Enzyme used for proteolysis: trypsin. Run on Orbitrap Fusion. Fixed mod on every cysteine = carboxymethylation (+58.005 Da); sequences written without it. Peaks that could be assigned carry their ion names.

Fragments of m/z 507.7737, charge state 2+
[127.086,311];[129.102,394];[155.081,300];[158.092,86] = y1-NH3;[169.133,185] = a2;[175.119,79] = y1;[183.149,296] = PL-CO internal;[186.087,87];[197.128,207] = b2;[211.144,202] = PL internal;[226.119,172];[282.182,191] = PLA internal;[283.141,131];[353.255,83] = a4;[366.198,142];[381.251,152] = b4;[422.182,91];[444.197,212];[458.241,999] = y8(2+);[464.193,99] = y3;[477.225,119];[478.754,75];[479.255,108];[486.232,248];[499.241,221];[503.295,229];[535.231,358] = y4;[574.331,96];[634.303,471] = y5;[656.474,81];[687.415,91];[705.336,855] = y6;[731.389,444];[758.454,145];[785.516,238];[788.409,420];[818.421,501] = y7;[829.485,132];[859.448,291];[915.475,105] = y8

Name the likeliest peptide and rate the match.
VPLAVACQR
Certainty: confident, 99%

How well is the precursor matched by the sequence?
The error is 0.0 ppm relative to the theoretical m/z of 507.7737.

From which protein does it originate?
Plectin (A0A8D0NHE9), residues 4242 to 4250; number of other genes with the same peptide: 28.